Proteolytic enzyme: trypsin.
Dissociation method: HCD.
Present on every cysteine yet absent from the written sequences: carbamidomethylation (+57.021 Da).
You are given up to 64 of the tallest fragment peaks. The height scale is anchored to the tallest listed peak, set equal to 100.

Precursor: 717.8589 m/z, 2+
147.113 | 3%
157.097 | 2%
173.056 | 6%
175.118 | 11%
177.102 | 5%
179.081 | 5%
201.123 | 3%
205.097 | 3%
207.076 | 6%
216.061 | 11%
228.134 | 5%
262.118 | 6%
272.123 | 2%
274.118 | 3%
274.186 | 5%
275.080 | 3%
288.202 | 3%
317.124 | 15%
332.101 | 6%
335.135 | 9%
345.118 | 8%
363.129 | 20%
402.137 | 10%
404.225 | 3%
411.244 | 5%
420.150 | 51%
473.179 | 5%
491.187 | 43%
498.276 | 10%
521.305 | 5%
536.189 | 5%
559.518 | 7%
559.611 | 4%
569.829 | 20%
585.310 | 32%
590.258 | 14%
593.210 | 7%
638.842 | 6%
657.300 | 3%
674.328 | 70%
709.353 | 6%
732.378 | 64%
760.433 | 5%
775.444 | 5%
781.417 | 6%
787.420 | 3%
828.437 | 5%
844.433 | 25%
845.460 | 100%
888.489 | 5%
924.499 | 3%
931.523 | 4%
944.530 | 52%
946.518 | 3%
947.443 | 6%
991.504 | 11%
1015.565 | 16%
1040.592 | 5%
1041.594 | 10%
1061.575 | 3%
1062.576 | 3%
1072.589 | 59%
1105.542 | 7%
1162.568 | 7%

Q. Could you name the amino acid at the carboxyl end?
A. Arginine (R)

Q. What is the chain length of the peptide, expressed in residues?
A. It contains 13 residues.

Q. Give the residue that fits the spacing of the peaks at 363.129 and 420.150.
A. Taking the difference yields 57.021, in agreement with glycine (G), residue mass 57.021.

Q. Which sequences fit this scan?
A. [+43.0058]-DGFGAVLFSSHVR (99%)

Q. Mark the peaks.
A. 175.118 y1 | 177.102 int(GF-CO) | 205.097 int(GF) | 216.061 b2 | 228.134 int(GAV) | 262.118 int(GFG) | 274.186 y2 | 335.135 a3 | 345.118 b3-H2O | 363.129 b3 | 402.137 b4-H2O | 411.244 y3 | 420.150 b4 | 473.179 b5-H2O | 491.187 b5 | 498.276 y4 | 585.310 y5 | 590.258 b6 | 638.842 y12^2+ | 732.378 y6 | 828.437 y7-NH3 | 845.460 y7 | 944.530 y8 | 1015.565 y9 | 1072.589 y10

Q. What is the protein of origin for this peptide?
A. Unconventional myosin-Ig (MYO1G, B0I1T2), residues 864 to 876.

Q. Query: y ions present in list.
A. y1, y2, y3, y4, y5, y6, y7, y8, y9, y10 and y12.

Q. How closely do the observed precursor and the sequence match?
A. The theoretical m/z is 717.8599, which gives an error of -1.3 ppm.

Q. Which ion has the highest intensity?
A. Peak at m/z 845.460, assigned y7: the last 7 residues (LFSSHVR), charge 1+.